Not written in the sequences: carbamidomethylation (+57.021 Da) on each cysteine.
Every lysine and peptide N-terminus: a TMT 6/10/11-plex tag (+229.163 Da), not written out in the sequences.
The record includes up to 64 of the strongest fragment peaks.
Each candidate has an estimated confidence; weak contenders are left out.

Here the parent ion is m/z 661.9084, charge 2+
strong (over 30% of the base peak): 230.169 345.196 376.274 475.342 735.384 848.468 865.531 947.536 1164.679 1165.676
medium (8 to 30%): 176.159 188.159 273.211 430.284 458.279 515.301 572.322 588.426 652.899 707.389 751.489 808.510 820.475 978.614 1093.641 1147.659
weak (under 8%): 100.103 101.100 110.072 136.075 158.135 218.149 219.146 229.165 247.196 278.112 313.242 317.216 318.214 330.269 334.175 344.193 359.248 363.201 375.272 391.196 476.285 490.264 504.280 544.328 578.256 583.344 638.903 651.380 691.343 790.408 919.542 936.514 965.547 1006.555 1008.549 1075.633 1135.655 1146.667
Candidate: DLGGYLVK [99%]
PTMs: only the fixed ones; Formula: C56[13C]8H105N11[15N]2O16; Mass error: +0.8 ppm; Matched intensity: 69%; Cleavages seen: 7 of 7; Neutral mass: 1321.802 Da; Stretches of unproven order: none
Annotation: 136.075 imm Y | 230.169 cleaved tag | 278.112 int(GGY) | 334.175 int(GYL) | 345.196 b1 | 359.248 y1-17 | 376.274 y1 | 391.196 int(LGGY) | 430.284 a2 | 458.279 b2 | 475.342 y2 | 515.301 b3 | 544.328 a4 | 572.322 b4 | 588.426 y3 | 652.899 precursor-18(2+) | 707.389 a5 | 735.384 b5 | 751.489 y4 | 808.510 y5 | 820.475 a6 | 848.468 b6 | 865.531 y6 | 919.542 a7 | 947.536 b7 | 978.614 y7

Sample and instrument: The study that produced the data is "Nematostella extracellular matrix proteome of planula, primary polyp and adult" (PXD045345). Species sampled: Nematostella vectensis. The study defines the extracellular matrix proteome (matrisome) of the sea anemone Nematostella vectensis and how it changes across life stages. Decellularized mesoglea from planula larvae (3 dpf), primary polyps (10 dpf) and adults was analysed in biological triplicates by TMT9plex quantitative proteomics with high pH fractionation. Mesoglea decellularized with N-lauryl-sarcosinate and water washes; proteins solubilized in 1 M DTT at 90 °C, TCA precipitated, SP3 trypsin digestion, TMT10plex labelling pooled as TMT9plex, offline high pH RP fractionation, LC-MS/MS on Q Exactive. Sample conditions: material: decellularized mesoglea (extracellular matrix). Protein digestion was performed with trypsin. Source instrument: Q Exactive.